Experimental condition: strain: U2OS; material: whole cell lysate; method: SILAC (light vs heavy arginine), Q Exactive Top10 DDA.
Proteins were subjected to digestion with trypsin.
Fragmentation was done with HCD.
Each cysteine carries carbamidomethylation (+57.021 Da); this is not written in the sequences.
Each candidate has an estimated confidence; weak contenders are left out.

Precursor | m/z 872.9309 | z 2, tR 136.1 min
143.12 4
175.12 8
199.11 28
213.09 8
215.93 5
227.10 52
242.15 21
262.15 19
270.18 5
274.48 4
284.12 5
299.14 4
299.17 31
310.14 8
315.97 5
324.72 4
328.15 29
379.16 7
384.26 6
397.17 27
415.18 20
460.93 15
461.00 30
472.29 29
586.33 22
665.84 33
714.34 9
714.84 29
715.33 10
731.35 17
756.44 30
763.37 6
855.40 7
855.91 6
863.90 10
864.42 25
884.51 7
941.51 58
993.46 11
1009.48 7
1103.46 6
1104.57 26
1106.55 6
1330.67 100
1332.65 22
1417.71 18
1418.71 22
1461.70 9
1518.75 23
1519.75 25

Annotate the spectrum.
175.12 [y1] | 199.11 [a2] | 227.10 [b2] | 262.15 [y2] | 299.17 [internal-QGI] | 310.14 [b3-H2O] | 328.15 [b3] | 397.17 [b4-H2O] | 415.18 [b4] | 472.29 [y4] | 586.33 [y5] | 665.84 [y12^2] | 756.44 [y7] | 864.42 [prec-NH3^2] | 884.51 [y8] | 941.51 [y9] | 1104.57 [y10] | 1330.67 [y12] | 1417.71 [y13] | 1418.71 [y13+i] | 1518.75 [y14] | 1519.75 [y14+i]

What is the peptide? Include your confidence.
PQ[+0.9840]TSPEYGQGINPISR (confidence 99%)

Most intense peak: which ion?
Ion: y12. m/z: 1330.67. Corresponds to the last 12 residues (PEYGQGINPISR), charge 1+.